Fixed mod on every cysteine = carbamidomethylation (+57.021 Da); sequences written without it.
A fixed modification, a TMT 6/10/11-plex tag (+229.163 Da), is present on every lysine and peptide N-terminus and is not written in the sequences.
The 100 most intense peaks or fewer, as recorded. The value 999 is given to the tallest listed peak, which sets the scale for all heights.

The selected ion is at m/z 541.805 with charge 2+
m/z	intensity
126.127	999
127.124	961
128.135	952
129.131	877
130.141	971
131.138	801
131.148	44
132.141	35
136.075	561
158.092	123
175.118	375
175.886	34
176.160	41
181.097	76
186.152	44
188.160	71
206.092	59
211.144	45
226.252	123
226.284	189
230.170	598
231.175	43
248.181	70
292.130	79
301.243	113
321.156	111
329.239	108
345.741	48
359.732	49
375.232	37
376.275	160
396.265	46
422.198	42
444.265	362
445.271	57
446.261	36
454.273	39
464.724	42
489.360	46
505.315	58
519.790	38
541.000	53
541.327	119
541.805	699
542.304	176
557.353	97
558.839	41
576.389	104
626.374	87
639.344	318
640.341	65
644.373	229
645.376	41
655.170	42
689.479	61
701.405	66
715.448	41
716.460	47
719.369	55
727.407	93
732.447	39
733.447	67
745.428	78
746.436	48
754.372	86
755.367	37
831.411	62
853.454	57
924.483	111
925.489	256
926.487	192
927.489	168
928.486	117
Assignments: 175.118: y1 +R, 639.344: y5, 754.372: y6 +D, 329.239: b1 +V, 444.265: b2 +D, 557.353: b3 +L, 644.373: b4 +S, 745.428: b5 +T, 158.092: y1-NH3, 321.156: y2-NH3, 422.198: y3-NH3, 626.374: b4-H2O, 301.243: a1, 541.805: prec^2, 136.075: immonium Y, 230.170: intact tag, 126.127: reporter, 127.124: reporter, 128.135: reporter, 129.131: reporter, 130.141: reporter, 131.138: reporter, 131.148: reporter, 132.141: reporter 13C, 231.175: intact tag 13C, 445.271: b2 13C, 542.304: prec^2 13C, 645.376: b4 13C, 746.436: b5 13C
Top candidate: VDLSTYR (confidence 0.98)
Modified residues: only the fixed ones
Elemental formula: C45[13C]4H80N11[15N]O15
Protein's organism: Homo sapiens

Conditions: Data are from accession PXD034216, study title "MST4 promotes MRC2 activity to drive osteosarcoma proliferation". The sample was prepared from Homo sapiens. Recorded for this sample: strain: SaOS-2; material: osteosarcoma cells; tmt mix: MST4 overexpression and empty vector control, three replicates each. Cleaved with trypsin. Acquired on Orbitrap Fusion with HCD.